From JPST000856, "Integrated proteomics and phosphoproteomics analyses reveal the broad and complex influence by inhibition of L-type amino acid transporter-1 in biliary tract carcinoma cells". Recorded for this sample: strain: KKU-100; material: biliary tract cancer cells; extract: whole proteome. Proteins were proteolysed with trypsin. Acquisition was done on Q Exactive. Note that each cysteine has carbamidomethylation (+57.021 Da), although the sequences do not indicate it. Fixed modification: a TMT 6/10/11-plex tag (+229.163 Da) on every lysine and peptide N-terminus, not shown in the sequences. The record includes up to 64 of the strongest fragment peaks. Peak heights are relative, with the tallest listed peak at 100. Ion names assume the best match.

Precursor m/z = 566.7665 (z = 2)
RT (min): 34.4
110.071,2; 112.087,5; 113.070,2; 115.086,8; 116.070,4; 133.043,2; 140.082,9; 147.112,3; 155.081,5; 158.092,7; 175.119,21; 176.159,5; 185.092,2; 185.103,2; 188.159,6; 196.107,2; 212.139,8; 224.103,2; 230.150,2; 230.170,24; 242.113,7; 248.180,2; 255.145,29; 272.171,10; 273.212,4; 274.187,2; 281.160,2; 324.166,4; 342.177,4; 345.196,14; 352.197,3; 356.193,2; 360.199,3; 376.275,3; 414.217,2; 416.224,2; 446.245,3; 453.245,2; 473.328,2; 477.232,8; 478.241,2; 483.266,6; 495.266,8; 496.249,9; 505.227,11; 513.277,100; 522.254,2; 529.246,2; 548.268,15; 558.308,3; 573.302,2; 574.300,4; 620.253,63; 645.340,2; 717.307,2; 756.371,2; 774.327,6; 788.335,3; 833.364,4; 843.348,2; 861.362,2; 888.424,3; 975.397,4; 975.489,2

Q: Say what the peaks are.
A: 175.119 y1 +R, 272.171 y2 +P, 416.224 y4 +GS, 513.277 y5 +P, 788.335 y7 +CD, 345.196 b1 +D, 505.227 b2 +C, 620.253 b3 +D, 717.307 b4 +P, 774.327 b5 +G, 861.362 b6 +S, 158.092 y1-NH3, 255.145 y2-NH3, 342.177 y3-NH3, 495.266 y5-H2O, 496.249 y5-NH3, 843.348 b6-H2O, 477.232 a2, 833.364 a6, 155.081 internal PG, 185.092 internal SP, 224.103 internal PGS-H2O, 242.113 internal PGS, 112.087 Imm-R-NH3, 133.043 Imm-C(cam), 230.170 intact tag

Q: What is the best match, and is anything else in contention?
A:
1. DCDPGSPR [secure, 99%]

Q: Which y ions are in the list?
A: y1, y2, y4, y5 and y7.

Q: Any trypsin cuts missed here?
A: None were missed.

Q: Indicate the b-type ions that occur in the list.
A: b1, b2, b3, b4, b5 and b6.